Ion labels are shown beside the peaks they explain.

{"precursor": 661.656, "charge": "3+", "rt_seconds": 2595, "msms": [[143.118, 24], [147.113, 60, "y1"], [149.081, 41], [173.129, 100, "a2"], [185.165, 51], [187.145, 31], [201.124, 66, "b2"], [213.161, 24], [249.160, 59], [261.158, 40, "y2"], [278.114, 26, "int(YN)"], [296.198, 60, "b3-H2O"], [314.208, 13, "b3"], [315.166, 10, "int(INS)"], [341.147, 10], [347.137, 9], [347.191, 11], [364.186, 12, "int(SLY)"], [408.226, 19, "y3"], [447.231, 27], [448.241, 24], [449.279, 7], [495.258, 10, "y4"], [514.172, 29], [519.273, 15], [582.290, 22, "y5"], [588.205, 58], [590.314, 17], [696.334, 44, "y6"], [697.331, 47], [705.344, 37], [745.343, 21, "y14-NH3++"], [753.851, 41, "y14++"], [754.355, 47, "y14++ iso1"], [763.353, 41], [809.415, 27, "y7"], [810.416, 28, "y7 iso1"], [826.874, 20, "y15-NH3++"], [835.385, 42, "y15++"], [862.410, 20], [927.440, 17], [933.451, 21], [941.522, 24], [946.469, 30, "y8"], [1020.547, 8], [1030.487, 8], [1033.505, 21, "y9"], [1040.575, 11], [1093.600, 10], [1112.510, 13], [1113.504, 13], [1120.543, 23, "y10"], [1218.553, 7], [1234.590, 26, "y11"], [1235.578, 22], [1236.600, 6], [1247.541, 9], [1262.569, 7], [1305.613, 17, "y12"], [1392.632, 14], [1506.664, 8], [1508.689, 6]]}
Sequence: LSLYNSANSSHINSSFNK [99%]
Modifications: none
Elemental formula: C85H131N25O30
Calculated mass: 1981.9494 Da
Share of listed intensity explained: 51%
Backbone bonds with an ion: 15 of 17
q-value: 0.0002
Precursor neutral mass: 1981.946 Da

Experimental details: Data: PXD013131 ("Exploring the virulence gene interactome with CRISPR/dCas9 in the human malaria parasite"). This sample is of Plasmodium falciparum 3D7 origin. Sample details: strain: 3D7. Cleavage enzyme: trypsin. Tandem mass spectra were obtained on Q Exactive HF-X by means of HCD fragmentation.